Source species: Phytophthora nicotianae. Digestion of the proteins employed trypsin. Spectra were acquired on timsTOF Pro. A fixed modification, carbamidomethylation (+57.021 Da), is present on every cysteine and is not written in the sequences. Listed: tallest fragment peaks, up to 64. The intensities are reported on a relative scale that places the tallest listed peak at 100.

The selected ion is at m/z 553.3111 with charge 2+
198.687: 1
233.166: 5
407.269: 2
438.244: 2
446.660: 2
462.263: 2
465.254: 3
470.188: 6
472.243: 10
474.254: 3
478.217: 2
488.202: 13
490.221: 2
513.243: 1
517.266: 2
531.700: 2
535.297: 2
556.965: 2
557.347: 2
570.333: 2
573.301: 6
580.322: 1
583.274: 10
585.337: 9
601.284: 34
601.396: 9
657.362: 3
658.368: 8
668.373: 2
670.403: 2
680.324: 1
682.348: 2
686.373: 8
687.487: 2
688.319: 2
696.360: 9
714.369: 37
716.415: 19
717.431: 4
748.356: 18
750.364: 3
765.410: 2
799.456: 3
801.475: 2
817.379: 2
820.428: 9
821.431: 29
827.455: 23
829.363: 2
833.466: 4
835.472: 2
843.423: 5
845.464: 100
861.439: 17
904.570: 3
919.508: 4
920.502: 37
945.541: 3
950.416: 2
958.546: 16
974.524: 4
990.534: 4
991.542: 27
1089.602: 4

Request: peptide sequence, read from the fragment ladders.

Neutral mass 1104.608 Da (precursor m/z 553.3111, 2+).

y ladder (C-terminus first), start = water + proton (19.018):
y 601.396: +582.378 = a stretch that the mass alone does not identify
y 716.415: +115.019 = D
y 845.464: +129.049 = E
y 958.546: +113.082 = L/I
Remaining mass between the last y ion and MH+: 147.07 = F

b-ion ladder, read starting at the N-terminus, from a single proton (1.007):
b 748.356: +747.349 = a stretch that the mass alone does not identify
b 861.439: +113.083 = L/I
b 974.524: +113.085 = L/I
MH+ - H2O - last b ion: 113.08 = L/I

From b 748.356, y 601.396 and the neutral mass: 243.13 = possibly D + K, or R + S (order not shown)

From these steps alone: FLED<243.13>LLL. Each L may be isoleucine.

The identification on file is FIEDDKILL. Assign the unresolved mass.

243.13: DK, 243.122 by calculation
Peptide mass: 1104.607 Da (calculated).

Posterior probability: 0.99
Peak assignments: a2 = 233.166, internal DDKI = 472.243, internal EDDK = 488.202, y5 = 601.396, y6 = 716.415, b6 = 748.356, y7-H2O = 827.455, b7-H2O = 843.423, y7 = 845.464, b7 = 861.439, y8 = 958.546, b8 = 974.524